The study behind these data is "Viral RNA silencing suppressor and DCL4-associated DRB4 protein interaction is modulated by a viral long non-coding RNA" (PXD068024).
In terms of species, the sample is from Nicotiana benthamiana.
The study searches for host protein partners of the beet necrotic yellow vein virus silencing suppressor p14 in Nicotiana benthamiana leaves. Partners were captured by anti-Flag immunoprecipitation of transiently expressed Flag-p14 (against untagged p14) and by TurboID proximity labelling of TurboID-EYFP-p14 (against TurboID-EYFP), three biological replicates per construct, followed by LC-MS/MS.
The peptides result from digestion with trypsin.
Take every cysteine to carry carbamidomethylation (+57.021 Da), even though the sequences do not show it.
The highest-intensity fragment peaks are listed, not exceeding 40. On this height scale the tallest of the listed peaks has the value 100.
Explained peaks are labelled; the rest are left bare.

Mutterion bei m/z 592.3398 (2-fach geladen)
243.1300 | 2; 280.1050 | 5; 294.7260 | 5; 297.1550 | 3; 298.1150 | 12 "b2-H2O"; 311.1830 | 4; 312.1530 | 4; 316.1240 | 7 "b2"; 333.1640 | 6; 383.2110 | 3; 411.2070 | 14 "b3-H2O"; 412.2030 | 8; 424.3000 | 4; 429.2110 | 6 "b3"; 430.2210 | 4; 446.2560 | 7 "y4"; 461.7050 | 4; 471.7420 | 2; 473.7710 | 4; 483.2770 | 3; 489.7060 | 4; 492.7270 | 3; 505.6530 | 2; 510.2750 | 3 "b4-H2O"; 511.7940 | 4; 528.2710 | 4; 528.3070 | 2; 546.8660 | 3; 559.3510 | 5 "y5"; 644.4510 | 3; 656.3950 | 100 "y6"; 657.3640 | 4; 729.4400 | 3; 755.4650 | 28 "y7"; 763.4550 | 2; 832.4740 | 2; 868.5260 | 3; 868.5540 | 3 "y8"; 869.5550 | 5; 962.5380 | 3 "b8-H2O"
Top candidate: EWLVPLLEGK 0.99
Calculated monoisotopic mass: 1182.6649 Da
Matched intensity: 64%
Bonds covered: 5 of 9
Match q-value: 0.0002